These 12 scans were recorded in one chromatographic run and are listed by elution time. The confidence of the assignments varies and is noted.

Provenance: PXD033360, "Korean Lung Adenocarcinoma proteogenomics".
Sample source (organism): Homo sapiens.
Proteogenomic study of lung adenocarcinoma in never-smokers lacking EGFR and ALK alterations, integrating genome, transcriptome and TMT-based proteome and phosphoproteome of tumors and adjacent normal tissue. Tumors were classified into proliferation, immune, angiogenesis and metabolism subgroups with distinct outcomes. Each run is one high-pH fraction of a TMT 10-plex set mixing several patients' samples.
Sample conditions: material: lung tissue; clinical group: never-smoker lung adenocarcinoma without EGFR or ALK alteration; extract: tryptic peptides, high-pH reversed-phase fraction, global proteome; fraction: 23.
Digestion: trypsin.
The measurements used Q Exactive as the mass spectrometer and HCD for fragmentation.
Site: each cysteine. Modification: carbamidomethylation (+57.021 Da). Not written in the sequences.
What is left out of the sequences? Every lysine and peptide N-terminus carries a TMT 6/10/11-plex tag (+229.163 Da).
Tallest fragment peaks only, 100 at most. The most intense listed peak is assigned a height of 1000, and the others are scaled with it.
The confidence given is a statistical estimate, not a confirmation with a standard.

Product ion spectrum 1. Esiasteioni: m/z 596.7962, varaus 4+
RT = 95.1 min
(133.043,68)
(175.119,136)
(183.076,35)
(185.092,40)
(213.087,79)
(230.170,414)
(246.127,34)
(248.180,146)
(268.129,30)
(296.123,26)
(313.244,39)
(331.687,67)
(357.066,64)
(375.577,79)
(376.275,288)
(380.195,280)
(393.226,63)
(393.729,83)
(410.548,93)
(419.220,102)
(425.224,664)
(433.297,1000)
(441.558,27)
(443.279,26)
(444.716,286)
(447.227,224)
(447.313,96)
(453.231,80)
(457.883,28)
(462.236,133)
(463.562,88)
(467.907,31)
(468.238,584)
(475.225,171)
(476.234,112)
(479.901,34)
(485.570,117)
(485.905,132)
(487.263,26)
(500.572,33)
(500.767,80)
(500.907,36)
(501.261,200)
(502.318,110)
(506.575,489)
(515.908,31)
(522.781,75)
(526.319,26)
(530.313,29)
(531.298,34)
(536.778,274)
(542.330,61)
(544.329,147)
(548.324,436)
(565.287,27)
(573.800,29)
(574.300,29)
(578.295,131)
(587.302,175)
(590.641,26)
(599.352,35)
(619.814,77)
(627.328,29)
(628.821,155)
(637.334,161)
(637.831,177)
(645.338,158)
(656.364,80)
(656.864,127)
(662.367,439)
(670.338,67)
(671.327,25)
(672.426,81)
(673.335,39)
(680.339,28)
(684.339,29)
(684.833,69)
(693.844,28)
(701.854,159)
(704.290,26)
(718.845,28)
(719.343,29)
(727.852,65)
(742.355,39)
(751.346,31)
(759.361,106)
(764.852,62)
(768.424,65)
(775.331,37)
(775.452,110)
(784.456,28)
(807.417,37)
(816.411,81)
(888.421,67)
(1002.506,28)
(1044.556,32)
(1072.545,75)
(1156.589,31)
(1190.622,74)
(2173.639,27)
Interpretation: EREDEIATM[Oxidation]ECINN[Deamidated]GK (confidence 90%)
Matched peaks: y1 +K 376.28 | y2 +G 433.30 | y3 +N[Deamidated] 548.32 | y4 +N 662.37 | y4(2+) 331.69 | y5 +I 775.45 | b4(2+) 380.20 | b5 +E 888.42 | b5(2+) 444.72 | b6(2+) +I 501.26 | b7 +A 1072.55 | b7(2+) 536.78 | b8(2+) +T 587.30 | y3-H2O 530.31 | y3-NH3 531.30 | y4-NH3 645.34 | b3-NH3 627.33 | b4-NH3 742.36 | b8-H2O(2+) 578.30 | a7 1044.56 | imm. C(cam) 133.04 | whole tag 230.17

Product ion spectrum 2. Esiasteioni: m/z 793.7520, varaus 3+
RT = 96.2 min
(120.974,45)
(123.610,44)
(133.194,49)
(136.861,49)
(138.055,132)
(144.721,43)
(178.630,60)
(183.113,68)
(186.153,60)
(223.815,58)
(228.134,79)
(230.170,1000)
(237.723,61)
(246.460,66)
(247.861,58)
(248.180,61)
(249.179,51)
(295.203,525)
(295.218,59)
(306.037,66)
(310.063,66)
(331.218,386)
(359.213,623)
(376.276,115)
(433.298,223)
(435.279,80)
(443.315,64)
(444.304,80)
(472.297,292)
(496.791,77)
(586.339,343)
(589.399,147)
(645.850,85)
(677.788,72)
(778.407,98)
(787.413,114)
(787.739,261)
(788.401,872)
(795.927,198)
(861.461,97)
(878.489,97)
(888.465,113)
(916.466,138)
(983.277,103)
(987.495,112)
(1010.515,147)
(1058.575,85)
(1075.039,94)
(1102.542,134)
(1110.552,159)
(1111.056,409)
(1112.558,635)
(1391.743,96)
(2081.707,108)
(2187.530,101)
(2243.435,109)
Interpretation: EINSDQATQGNISSDRGK at M+1 (confidence 99%)
Matched peaks: y1 +K 376.28 | y2 +G 433.30 | y3 +R 589.40 | y3(2+) 295.20 | y6 +SSD 878.49 | y10(2+) 645.85 | y11 +T 1391.74 | y13(2+) +QA 795.93 | y17(2+) 1010.52 | b1 +E 359.21 | b2 +I 472.30 | b3 +N 586.34 | b5 +SD 788.40 | b6 +Q 916.47 | b7 +A 987.50 | y6-NH3 861.46 | a1 331.22 | a2 444.30 | a6 888.47 | parent-H2O(3+) 787.41 | parent-NH3(3+) 787.74 | IN internal 228.13 | whole tag 230.17

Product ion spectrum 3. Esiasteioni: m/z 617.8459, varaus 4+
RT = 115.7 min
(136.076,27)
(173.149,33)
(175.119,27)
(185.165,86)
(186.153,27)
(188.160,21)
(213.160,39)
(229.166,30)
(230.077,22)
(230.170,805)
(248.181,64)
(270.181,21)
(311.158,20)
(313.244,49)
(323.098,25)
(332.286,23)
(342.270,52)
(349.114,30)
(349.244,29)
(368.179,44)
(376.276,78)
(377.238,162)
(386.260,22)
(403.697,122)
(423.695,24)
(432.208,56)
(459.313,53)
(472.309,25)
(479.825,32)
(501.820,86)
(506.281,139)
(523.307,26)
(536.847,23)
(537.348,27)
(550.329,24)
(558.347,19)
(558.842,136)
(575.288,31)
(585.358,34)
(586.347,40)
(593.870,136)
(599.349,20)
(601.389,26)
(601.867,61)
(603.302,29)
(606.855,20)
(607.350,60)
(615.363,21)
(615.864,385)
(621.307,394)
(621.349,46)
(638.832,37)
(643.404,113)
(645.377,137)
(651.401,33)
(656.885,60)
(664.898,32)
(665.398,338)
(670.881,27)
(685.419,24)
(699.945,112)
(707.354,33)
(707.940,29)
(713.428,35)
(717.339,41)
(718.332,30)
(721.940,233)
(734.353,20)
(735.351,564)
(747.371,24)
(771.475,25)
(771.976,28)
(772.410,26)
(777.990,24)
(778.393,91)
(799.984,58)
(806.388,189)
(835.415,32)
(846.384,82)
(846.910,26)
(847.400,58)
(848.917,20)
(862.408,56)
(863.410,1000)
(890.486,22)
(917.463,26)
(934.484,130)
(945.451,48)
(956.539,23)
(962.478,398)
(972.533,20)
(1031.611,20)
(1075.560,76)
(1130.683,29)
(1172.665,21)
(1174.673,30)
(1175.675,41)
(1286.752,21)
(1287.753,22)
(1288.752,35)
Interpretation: FEDNAGVIVNNKGEM[Oxidation]K (confidence 90%)
Matched peaks: y1 +K 376.28 | y2 +M[Oxidation] 523.31 | b1 +F 377.24 | b2 +E 506.28 | b3 +D 621.31 | b4 +N 735.35 | b5 +A 806.39 | b6 +G 863.41 | b7 +V 962.48 | b8 +I 1075.56 | y2-CH4SO 459.31 | y4-CH4SO 645.38 | b3-H2O 603.30 | b4-H2O 717.34 | b6-NH3 846.38 | b7-NH3 945.45 | a1 349.24 | a4 707.35 | a5 778.39 | a6 835.42 | a7 934.48 | GVI internal 270.18 | NNK internal 586.35 | VNNK internal 685.42 | whole tag 230.17

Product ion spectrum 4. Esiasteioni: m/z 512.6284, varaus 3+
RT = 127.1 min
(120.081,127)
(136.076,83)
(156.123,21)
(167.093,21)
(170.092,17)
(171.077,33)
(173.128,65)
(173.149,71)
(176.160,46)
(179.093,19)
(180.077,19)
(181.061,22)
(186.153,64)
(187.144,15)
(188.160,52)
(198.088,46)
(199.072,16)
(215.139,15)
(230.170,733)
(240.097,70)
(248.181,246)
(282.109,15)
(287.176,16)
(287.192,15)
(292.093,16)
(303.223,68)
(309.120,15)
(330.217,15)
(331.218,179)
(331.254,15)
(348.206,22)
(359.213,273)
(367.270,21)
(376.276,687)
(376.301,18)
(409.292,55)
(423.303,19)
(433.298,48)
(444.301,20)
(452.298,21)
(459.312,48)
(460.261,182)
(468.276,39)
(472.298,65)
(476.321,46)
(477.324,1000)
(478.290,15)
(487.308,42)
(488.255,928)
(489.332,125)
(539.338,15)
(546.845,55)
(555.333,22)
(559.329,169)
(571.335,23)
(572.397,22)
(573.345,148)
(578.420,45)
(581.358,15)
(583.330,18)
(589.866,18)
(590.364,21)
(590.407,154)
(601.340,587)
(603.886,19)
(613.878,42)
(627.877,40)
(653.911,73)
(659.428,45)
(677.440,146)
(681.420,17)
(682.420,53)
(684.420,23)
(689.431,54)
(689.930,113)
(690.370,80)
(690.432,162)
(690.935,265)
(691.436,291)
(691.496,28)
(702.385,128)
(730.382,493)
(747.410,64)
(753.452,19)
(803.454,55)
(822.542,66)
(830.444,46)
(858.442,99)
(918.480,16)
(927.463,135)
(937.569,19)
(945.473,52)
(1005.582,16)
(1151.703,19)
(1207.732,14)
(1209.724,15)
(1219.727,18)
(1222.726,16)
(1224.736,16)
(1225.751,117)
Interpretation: EEIEQSLTK at M+1 (confidence 99%)
Matched peaks: y1 +K 376.28 | y2 +T 477.32 | y3 +L 590.41 | y4 +S 677.44 | b1 +E 359.21 | b2 +E 488.26 | b3 +I 601.34 | b4 +E 730.38 | b5 +Q 858.44 | b6 +S 945.47 | y2-H2O 459.31 | y3-H2O 572.40 | y3-NH3(2+) 287.19 | y4-H2O 659.43 | y4-H2O(2+) 330.22 | b3-H2O 583.33 | b6-H2O 927.46 | a1 331.22 | a2 460.26 | a3 573.35 | a4 702.39 | a5 830.44 | LT-CO internal 187.14 | LT internal 215.14 | whole tag 230.17

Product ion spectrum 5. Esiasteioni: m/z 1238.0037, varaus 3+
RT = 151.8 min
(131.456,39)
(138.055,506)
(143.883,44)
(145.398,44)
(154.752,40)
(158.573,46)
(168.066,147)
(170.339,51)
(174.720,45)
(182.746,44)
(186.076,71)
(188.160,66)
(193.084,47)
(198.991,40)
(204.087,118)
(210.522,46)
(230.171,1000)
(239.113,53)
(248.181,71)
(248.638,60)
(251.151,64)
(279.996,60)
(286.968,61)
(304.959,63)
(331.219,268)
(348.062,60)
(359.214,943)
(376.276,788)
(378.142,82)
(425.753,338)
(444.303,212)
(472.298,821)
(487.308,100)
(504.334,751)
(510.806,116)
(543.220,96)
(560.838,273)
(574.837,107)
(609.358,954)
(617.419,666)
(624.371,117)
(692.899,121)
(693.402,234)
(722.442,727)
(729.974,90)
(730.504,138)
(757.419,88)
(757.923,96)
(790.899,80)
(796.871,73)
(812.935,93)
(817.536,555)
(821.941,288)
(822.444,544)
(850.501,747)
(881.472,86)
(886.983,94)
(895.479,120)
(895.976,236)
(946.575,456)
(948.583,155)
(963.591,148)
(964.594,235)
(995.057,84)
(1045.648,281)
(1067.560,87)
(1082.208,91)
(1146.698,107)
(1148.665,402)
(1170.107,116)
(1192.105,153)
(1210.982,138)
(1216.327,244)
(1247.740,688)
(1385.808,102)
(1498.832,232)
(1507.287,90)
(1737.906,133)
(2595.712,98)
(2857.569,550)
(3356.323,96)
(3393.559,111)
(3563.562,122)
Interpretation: EIHLQIGQVHEEFINNM[Oxidation]ANTTVESLIQK at M+2 (confidence 65%); alternatively EIHLQIGQVHEEFINNM[Oxidation]AN[Deamidated]TTVESLIQK at M+1 (confidence 15%)
Either deamidation, or the instrument picked a heavier isotope.
Matched peaks (first sequence): y1 +K 376.28 | y2 +Q 504.33 | y3 +I 617.42 | y4 +L 730.50 | y5 +S 817.54 | y6 +E 946.58 | y7 +V 1045.65 | y8 +T 1146.70 | b1 +E 359.21 | b2 +I 472.30 | b3 +H 609.36 | b4 +L 722.44 | b5 +Q 850.50 | b5(2+) 425.75 | b6 +I 963.59 | b7(2+) +G 510.81 | b8 +Q 1148.67 | b8(2+) 574.84 | b9 +V 1247.74 | b9(2+) 624.37 | b10(2+) +H 692.90 | b11(2+) +E 757.42 | b12(2+) +E 821.94 | b13(2+) +F 895.48 | y2-NH3 487.31 | b12-H2O(2+) 812.94 | a1 331.22 | a2 444.30 | IH internal 251.15 | HEEF internal 543.22 | whole tag 230.17 | b10(2+) iso1 693.40 | b11(2+) iso1 757.92 | b12(2+) iso1 822.44 | b13(2+) iso1 895.98 | b6 iso1 964.59

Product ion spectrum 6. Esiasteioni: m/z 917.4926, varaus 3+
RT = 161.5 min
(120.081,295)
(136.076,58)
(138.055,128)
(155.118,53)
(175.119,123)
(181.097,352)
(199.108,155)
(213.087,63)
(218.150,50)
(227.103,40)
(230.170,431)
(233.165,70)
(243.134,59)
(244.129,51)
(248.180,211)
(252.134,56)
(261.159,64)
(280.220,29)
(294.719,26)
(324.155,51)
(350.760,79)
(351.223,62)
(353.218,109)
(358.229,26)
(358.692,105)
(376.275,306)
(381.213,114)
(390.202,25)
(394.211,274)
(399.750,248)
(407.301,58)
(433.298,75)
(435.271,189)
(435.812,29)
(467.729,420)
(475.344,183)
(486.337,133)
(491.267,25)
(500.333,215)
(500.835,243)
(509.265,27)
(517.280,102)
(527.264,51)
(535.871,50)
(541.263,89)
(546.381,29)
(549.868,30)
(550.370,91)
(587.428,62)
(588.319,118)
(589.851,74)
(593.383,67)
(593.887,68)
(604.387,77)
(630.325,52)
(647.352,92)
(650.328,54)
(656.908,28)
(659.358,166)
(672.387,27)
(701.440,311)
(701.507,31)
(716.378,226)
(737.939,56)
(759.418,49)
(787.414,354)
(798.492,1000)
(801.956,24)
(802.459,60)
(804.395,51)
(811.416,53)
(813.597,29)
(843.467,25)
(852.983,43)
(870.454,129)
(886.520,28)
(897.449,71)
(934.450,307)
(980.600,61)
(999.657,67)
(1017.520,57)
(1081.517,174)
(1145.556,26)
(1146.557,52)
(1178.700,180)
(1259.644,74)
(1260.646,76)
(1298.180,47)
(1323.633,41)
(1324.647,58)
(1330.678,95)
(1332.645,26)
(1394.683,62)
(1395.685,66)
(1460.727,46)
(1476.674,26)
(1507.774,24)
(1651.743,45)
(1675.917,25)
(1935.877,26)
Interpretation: KLIGEVSSGSGETFSYPDFLR at M+3 (confidence 90%)
Matched peaks: y1 +R 175.12 | y3 +FL 435.27 | y5 +PD 647.35 | y7 +SY 897.45 | y9 +TF 1145.56 | b1 +K 587.43 | b2(2+) +L 350.76 | b3 +I 813.60 | b3(2+) 407.30 | b4(2+) +G 435.81 | b5 +E 999.66 | b5(2+) 500.33 | b6(2+) +V 549.87 | b7(2+) +S 593.38 | b12(2+) 801.96 | y5-NH3 630.33 | imm. F 120.08 | imm. Y 136.08 | whole tag 230.17 | b5(2+) iso1 500.84 | b6(2+) iso1 550.37 | b7(2+) iso1 593.89 | b12(2+) iso1 802.46 | y9 iso1 1146.56

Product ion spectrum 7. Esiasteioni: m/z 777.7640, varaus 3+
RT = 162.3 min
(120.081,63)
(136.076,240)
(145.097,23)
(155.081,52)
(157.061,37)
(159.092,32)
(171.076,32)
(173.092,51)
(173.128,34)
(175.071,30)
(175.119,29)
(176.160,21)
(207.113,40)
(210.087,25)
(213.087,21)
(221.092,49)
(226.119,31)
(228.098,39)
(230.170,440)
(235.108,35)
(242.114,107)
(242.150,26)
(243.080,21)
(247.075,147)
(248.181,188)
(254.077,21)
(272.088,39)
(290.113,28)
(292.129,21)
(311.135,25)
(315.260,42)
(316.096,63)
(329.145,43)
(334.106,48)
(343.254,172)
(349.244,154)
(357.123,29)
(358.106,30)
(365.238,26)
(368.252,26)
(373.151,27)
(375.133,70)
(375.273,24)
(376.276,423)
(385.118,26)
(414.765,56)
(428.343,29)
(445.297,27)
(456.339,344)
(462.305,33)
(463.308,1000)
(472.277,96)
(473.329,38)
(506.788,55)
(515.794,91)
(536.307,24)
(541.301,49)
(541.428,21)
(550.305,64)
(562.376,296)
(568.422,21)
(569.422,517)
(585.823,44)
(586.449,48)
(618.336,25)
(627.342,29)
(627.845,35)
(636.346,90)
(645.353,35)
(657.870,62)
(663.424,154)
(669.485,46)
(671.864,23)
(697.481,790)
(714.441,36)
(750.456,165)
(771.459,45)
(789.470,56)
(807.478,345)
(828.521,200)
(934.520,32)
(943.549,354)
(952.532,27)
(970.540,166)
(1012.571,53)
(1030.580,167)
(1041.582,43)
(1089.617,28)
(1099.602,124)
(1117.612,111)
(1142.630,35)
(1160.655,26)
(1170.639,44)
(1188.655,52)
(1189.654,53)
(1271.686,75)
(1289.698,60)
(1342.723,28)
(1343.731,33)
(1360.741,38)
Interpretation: LLLQMDSSATAYGSTVSK at M+1 (confidence 99%)
Matched peaks: y1 +K 376.28 | y2 +S 463.31 | y3 +V 562.38 | y4 +T 663.42 | y5 +S 750.46 | y6 +G 807.48 | y7 +Y 970.54 | y8 +A 1041.58 | y9 +T 1142.63 | b1 +L 343.25 | b2 +L 456.34 | b3 +L 569.42 | b4 +Q 697.48 | b5 +M 828.52 | b6 +D 943.55 | b7 +S 1030.58 | b8 +S 1117.61 | b9 +A 1188.66 | b10 +T 1289.70 | b11 +A 1360.74 | y2-H2O 445.30 | y6-H2O 789.47 | y7-H2O 952.53 | b7-H2O 1012.57 | b8-H2O 1099.60 | b9-H2O 1170.64 | b10-H2O 1271.69 | b11-H2O 1342.72 | a1 315.26 | a2 428.34 | a3 541.43 | a4 669.49 | a8 1089.62 | a9 1160.66 | AT-CO internal 145.10 | AT-H2O internal 155.08 | SS-H2O internal 157.06 | AT internal 173.09 | SS internal 175.07 | AY-CO internal 207.11 | YG internal 221.09 | AY internal 235.11 | LQ internal 242.15 | MD internal 247.08 | AYG internal 292.13 | MDS-H2O internal 316.10 | MDS internal 334.11 | QMD internal 375.13 | imm. Y 136.08 | whole tag 230.17 | b9 iso1 1189.65 | b11-H2O iso1 1343.73

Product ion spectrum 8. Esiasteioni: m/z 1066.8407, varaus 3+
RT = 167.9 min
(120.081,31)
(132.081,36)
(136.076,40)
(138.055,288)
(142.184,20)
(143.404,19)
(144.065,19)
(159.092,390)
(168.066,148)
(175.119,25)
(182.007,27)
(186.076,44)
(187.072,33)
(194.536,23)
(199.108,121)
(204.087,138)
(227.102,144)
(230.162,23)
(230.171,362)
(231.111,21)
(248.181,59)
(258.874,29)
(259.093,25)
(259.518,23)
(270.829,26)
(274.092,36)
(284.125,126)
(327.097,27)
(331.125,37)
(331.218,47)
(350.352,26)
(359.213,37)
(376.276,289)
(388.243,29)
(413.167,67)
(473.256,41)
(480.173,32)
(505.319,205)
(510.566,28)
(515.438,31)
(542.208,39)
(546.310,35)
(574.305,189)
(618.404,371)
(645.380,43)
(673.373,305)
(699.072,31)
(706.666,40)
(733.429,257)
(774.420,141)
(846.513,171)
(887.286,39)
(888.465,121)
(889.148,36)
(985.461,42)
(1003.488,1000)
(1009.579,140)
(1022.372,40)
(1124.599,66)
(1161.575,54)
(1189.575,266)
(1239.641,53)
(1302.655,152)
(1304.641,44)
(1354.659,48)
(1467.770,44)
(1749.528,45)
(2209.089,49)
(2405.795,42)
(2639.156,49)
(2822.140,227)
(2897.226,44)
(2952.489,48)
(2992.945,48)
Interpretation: ENTVTNDWIPEGEEDDDYLDLEK at M+1 (confidence 99%)
Matched peaks: y1 +K 376.28 | y2 +E 505.32 | y3 +L 618.40 | y4 +D 733.43 | y5 +L 846.51 | y6 +Y 1009.58 | y7 +D 1124.60 | y8 +D 1239.64 | y9 +D 1354.66 | b1 +E 359.21 | b2 +N 473.26 | b3 +T 574.31 | b4 +V 673.37 | b5 +T 774.42 | b6 +N 888.47 | b7 +D 1003.49 | b8 +W 1189.58 | b9 +I 1302.66 | a1 331.22 | a3 546.31 | a4 645.38 | a8 1161.58 | EG internal 187.07 | PE-CO internal 199.11 | PE internal 227.10 | EE internal 259.09 | PEG internal 284.13 | TND internal 331.13 | PEGE internal 413.17 | PEGEE internal 542.21 | imm. Y 136.08 | imm. W 159.09 | whole tag 230.17

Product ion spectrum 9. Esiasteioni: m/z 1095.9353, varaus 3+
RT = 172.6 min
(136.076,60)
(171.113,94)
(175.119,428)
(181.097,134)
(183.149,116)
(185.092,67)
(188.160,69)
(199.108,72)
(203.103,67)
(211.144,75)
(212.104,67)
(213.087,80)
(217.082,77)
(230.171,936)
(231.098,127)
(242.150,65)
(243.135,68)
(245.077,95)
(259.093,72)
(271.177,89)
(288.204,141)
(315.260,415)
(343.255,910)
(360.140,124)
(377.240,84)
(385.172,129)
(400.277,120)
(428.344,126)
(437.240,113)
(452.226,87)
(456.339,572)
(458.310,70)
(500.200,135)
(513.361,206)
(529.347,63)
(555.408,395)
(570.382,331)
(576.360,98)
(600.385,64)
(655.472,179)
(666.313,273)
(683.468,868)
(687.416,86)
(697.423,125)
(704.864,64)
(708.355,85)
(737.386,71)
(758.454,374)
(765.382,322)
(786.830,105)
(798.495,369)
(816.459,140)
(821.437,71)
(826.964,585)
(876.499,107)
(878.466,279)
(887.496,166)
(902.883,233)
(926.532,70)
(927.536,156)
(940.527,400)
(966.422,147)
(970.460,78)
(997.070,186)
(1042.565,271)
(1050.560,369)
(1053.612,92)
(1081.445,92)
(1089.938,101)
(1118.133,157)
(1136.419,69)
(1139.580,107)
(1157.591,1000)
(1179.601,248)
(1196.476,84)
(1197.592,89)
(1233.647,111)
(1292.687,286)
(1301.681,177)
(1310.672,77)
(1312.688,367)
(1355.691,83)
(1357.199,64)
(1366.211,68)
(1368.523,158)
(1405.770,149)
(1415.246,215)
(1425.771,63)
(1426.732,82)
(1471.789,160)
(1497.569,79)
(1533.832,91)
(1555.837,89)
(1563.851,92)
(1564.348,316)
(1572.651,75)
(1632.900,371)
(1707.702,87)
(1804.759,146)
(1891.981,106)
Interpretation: LIVQPNTRLEGSDVQLLEYEASAAGLIR at M+1 (confidence 99%)
Matched peaks: y1 +R 175.12 | y2 +I 288.20 | y4 +GL 458.31 | y5 +A 529.35 | y6 +A 600.39 | y7 +S 687.42 | y8 +A 758.45 | y9 +E 887.50 | y10 +Y 1050.56 | y11 +E 1179.60 | y12 +L 1292.69 | y13 +L 1405.77 | y14 +Q 1533.83 | y15 +V 1632.90 | y18 +GSD 1891.98 | y24(2+) 1301.68 | y26(2+) +VQ 1415.25 | y27(2+) +I 1471.79 | b1 +L 343.26 | b2 +I 456.34 | b3 +V 555.41 | b4 +Q 683.47 | b8(2+) 576.36 | b10(2+) +LE 697.42 | b13(2+) +GSD 826.96 | b14(2+) +V 876.50 | b15(2+) +Q 940.53 | b16(2+) +L 997.07 | b17(2+) +L 1053.61 | b18(2+) +E 1118.13 | y2-NH3 271.18 | y25-NH3(2+) 1357.20 | a1 315.26 | a2 428.34 | a4 655.47 | parent-NH3(3+) 1089.94 | GL internal 171.11 | PN internal 212.10 | QL internal 242.15 | LE internal 243.14 | imm. Y 136.08 | whole tag 230.17

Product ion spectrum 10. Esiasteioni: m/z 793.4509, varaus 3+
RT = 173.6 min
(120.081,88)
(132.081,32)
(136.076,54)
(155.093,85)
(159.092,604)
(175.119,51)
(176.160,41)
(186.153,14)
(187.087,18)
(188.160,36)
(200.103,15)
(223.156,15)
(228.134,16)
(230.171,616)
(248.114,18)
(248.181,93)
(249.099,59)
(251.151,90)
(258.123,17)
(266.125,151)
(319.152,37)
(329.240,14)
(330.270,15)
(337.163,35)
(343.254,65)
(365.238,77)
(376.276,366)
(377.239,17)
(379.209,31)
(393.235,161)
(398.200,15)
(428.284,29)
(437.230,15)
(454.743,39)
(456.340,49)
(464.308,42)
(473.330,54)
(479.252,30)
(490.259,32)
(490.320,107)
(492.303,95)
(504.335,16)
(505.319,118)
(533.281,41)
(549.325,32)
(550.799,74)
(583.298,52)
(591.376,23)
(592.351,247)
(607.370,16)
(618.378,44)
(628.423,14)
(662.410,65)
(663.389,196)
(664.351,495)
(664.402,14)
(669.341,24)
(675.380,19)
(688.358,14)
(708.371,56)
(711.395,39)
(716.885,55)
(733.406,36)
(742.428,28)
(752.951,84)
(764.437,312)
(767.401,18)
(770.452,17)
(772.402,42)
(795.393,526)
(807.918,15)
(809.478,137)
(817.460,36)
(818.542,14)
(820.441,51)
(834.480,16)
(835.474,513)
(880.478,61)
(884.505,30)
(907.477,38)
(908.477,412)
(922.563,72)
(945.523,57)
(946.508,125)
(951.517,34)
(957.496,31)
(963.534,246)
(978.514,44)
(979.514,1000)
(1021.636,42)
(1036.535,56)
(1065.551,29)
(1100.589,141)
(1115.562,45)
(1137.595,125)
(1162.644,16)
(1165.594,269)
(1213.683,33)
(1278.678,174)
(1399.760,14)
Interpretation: FLTAFLVQISAHSDQNK at M+1 (confidence 90%)
Matched peaks: y1 +K 376.28 | y3 +QN 618.38 | y4 +D 733.41 | y5 +S 820.44 | y6 +H 957.50 | y6(2+) 479.25 | y8 +SA 1115.56 | b1 +F 377.24 | b2 +L 490.32 | b3 +T 591.38 | b4 +A 662.41 | b5 +F 809.48 | b6 +L 922.56 | b7 +V 1021.64 | b14(2+) 880.48 | b12-H2O(2+) 770.45 | imm. F 120.08 | whole tag 230.17

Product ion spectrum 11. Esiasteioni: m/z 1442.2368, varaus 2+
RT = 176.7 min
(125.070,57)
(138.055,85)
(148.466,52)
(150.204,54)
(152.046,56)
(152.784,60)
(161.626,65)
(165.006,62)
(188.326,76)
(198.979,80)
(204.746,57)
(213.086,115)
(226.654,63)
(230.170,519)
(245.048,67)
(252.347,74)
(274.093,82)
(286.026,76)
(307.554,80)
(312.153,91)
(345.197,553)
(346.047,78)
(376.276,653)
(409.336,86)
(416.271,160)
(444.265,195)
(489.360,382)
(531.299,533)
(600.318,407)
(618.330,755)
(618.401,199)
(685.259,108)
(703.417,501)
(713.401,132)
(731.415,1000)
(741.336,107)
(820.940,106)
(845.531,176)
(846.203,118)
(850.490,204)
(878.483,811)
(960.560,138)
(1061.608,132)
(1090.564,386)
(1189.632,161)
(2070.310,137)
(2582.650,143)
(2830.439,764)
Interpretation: DVSSLFPDVVNCMQTDNLELK at M+1 (confidence 95%)
Matched peaks: y1 +K 376.28 | y2 +L 489.36 | y3 +E 618.40 | y5 +NL 845.53 | y6 +D 960.56 | y7 +T 1061.61 | b1 +D 345.20 | b2 +V 444.27 | b3 +S 531.30 | b4 +S 618.33 | b5 +L 731.42 | b6 +F 878.48 | b8 +PD 1090.56 | b9 +V 1189.63 | b4-H2O 600.32 | b5-H2O 713.40 | a2 416.27 | a5 703.42 | a6 850.49 | PD internal 213.09 | whole tag 230.17

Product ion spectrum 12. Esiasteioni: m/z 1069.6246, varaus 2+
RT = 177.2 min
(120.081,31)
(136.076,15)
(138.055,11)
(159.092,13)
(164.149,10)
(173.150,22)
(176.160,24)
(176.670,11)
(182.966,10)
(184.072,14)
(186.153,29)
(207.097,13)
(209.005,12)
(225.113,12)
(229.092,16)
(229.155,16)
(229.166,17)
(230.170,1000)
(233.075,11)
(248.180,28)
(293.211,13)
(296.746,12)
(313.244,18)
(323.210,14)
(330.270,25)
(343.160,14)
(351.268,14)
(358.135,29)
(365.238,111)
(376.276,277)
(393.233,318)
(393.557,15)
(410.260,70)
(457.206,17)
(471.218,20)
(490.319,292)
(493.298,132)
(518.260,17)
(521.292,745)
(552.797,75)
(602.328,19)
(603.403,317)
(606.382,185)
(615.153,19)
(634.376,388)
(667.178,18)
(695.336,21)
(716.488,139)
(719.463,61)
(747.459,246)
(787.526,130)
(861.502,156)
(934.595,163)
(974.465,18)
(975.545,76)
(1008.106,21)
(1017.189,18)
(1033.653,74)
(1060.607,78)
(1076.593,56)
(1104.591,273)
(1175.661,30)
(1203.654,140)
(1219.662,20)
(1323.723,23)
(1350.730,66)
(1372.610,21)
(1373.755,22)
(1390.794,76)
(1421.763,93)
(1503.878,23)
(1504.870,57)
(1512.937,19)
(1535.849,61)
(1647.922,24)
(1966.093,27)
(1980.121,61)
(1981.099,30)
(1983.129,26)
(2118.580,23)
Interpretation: YQILNNEVFAILNK at M+1 (confidence 99%)
Matched peaks: y1 +K 376.28 | y2 +N 490.32 | y3 +L 603.40 | y4 +I 716.49 | y5 +A 787.53 | y6 +F 934.60 | y7 +V 1033.65 | y10 +NNE 1390.79 | y11 +L 1503.88 | b1 +Y 393.23 | b2 +Q 521.29 | b3 +I 634.38 | b4 +L 747.46 | b5 +N 861.50 | b6 +N 975.55 | b7 +E 1104.59 | b8 +V 1203.65 | b9 +F 1350.73 | b10 +A 1421.76 | b12 +IL 1647.92 | y10-NH3 1373.76 | a1 365.24 | a2 493.30 | a3 606.38 | a4 719.46 | a7 1076.59 | a8 1175.66 | parent-NH3(2+) 1060.61 | NN internal 229.09 | NEV internal 343.16 | NNE internal 358.14 | NNEV internal 457.21 | LNNE internal 471.22 | imm. F 120.08 | imm. Y 136.08 | whole tag 230.17 | y11 iso1 1504.87